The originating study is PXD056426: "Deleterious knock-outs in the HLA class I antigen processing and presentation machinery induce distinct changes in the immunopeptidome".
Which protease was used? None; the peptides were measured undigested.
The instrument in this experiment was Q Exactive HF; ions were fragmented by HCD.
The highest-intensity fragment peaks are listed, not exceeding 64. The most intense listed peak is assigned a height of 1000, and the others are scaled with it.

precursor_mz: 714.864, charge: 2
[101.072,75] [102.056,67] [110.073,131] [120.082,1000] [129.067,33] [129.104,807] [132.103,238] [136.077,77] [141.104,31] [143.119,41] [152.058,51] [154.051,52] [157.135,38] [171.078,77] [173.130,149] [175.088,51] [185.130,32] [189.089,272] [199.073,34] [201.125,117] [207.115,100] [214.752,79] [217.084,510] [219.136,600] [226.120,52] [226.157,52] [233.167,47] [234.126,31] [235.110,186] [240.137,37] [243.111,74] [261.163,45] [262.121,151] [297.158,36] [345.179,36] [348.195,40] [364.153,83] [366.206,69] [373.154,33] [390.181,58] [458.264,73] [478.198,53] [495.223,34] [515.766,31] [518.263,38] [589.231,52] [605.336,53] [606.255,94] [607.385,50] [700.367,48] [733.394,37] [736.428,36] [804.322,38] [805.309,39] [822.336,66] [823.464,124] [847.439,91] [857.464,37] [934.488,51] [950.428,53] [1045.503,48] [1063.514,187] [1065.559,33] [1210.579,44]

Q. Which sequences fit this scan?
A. SEFNQSEKIFSL
Assignment confidence: very high
Other possibilities: none

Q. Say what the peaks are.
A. {"120.082": "immonium F", "219.136": "y2", "217.084": "b2", "189.089": "a2", "132.103": "y1", "1063.514": "b9", "235.110": "int. FS", "262.121": "int. FN", "823.464": "y7", "201.125": "y2-H2O", "207.115": "int. FS-CO", "606.255": "b5", "364.153": "b3", "101.072": "immonium Q", "243.111": "int. NQ", "458.264": "int. SEKI", "366.206": "y3", "102.056": "immonium E", "822.336": "b7", "390.181": "int. FNQ", "478.198": "b4", "950.428": "b8", "589.231": "b5-NH3", "934.488": "y8-NH3", "607.385": "y5", "1045.503": "b9-H2O", "233.167": "int. IF-CO", "261.163": "int. IF", "1210.579": "b10", "348.195": "y3-H2O", "805.309": "b7-NH3", "804.322": "b7-H2O", "345.179": "int. SEK", "736.428": "y6", "199.073": "b2-H2O", "1065.559": "y9", "234.126": "int. FN-CO"}